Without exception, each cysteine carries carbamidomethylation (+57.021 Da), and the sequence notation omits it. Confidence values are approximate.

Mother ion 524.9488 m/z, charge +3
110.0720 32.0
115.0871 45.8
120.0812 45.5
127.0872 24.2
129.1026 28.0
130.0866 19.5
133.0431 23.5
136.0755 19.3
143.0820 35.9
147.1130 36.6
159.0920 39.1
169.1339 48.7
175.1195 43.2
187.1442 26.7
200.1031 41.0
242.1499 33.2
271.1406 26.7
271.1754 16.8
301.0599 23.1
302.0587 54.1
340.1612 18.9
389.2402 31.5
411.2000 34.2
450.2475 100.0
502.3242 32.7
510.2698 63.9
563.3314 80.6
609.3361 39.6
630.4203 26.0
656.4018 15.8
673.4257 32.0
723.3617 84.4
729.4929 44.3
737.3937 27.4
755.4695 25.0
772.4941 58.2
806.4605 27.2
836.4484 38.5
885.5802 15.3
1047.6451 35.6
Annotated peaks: y4 = 450.2475; y6 = 723.3617; y5 = 563.3314; b5 = 510.2698; immonium F = 120.0812; y1 = 175.1195; b6 = 609.3361; y7 = 836.4484; b4 = 411.2000; internal LGA = 242.1499; b7 = 737.3937; immonium C(cam) = 133.0431; b3 = 340.1612
Peptide matches:
#1 NPQAVVQLCLGAFR, near certain
Formula: C69H113N21O19S
Precursor mass error: +0.2 ppm
Matched intensity: 42%
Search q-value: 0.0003
Precursor neutral mass: 1571.825 Da

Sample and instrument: In terms of species, the sample is from Enterobacter cloacae. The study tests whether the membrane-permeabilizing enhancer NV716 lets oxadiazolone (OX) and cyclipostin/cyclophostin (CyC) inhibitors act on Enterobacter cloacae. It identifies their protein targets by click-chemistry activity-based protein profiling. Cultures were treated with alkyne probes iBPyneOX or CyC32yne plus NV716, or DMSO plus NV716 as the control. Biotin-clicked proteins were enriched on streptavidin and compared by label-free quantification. Experimental condition: strain: ATCC 23355; material: cell lysate; extract: streptavidin enrichment of click-labelled proteins. Proteolytic enzyme: trypsin. Analysis was carried out on Q Exactive Plus. Multiply charged fragments may be listed at their singly charged m/z, since the data were charge-deconvoluted.